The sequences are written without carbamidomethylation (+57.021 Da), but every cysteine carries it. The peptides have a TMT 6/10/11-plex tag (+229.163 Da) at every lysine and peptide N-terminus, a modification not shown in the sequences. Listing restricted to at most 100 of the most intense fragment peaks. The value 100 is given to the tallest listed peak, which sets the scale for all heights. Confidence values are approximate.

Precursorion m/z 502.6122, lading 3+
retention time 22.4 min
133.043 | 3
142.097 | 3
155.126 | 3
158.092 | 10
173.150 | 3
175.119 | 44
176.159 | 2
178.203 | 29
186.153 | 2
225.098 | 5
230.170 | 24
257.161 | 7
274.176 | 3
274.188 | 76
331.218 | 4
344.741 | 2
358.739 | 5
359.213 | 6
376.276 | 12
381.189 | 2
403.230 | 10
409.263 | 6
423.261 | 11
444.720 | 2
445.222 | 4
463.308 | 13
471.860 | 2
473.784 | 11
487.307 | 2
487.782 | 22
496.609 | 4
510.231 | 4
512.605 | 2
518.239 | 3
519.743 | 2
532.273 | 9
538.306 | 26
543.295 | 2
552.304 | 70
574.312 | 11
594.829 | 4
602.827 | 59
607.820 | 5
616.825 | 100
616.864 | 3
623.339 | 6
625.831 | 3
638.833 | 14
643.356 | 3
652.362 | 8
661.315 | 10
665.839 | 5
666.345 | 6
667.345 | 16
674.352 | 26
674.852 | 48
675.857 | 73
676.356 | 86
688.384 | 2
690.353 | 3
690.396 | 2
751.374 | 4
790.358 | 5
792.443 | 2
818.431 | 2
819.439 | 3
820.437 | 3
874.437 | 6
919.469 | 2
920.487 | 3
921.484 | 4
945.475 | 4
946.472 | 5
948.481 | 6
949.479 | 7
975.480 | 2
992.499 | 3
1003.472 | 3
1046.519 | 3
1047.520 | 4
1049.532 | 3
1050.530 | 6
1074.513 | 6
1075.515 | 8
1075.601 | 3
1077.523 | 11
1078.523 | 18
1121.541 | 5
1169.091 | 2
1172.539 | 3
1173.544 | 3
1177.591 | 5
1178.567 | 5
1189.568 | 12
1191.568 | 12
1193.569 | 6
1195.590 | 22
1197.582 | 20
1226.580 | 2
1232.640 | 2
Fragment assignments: 158.092 (y1-17), 175.119 (y1), 230.170 (tag ion), 257.161 (y2-17), 274.188 (y2), 331.218 (a1), 358.739 (b2^2), 359.213 (b1), 403.230 (y3), 423.261 (b3^2), 487.782 (b4^2), 496.609 (parent-18^3), 532.273 (y4), 543.295 (b5-18^2), 552.304 (b5^2), 574.312 (y7^2), 607.820 (b6-18^2), 616.825 (b6^2), 661.315 (y5), 790.358 (y6), 1232.640 (b6)
Likeliest peptide: EKEEEEVR
Probability correct: 99%
Elemental formula: C58[13C]8H110N14[15N]2O23
Calculated mass: 1504.8139 Da
Bond coverage: 7 of 7
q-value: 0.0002
Taxon: Mus musculus
Measured neutral mass: 1504.815 Da
Order taken from the database: none

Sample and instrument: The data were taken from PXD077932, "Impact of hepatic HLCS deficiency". Species: Mus musculus. Enzymatic digestion was performed using trypsin. Acquisition details: instrument Orbitrap Fusion Lumos, fragmentation HCD.